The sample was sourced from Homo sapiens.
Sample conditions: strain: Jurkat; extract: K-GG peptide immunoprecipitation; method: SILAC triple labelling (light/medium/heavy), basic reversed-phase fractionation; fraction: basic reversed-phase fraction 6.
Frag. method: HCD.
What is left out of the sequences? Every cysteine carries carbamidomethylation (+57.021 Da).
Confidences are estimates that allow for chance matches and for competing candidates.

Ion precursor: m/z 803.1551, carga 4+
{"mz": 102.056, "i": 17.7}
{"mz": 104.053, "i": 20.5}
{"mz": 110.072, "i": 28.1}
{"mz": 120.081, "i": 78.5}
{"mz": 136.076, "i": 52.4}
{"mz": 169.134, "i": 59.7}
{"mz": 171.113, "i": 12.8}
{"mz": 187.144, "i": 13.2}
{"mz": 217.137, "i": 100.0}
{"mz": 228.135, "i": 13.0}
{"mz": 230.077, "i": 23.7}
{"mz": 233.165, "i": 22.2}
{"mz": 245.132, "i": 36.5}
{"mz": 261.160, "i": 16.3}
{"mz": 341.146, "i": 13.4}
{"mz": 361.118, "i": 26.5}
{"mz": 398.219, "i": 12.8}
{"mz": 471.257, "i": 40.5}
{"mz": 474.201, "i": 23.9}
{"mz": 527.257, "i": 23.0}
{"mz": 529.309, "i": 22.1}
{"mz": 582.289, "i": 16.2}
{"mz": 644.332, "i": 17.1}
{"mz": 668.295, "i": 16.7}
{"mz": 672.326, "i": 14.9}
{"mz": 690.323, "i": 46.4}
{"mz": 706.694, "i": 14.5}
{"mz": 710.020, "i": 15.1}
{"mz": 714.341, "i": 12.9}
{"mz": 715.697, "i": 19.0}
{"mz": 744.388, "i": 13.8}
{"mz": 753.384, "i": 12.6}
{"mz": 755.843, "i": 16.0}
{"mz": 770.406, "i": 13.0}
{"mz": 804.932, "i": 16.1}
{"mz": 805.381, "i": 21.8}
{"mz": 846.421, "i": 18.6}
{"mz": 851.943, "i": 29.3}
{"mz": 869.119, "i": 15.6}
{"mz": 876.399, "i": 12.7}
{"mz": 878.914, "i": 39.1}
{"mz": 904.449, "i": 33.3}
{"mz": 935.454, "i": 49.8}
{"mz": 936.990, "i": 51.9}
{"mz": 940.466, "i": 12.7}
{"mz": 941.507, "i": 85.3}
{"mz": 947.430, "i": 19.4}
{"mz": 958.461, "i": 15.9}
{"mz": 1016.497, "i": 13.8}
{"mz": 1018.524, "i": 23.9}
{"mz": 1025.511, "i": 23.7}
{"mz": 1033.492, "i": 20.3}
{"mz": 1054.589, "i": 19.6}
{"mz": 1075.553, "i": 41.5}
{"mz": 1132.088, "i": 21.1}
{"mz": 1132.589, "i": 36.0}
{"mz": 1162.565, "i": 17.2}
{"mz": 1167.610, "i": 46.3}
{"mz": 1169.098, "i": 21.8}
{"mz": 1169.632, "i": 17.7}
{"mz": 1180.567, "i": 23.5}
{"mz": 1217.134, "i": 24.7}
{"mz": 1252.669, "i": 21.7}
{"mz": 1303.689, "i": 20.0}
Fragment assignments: 1054.589 y9, 471.257 y12³⁺, 770.406 y13²⁺, 851.943 y14²⁺, 936.990 y16²⁺, 1018.524 y17²⁺, 1075.553 y18²⁺, 1132.088 y19²⁺, 1167.610 y20²⁺, 1217.134 y21²⁺, 1252.669 y22²⁺, 869.119 y23³⁺, 245.132 b2, 474.201 b4, 876.399 b8, 947.430 b9, 217.137 a2, 361.118 int MND, 102.056 immonium E, 104.053 immonium M, 136.076 immonium Y, 1132.589 y19²⁺ 13C
Proposed sequence: LMNDMTAVALNYGIYKQ[Deamidated]DLPSLDEKPRI
Match confidence: 90%
Calculated monoisotopic mass: 3208.6148 Da | Intensity explained: 41% | Measured neutral mass: 3208.591 Da | Order taken from the database: L1-M2, N3-D4, G13-I14, Q17-L19, P20-I28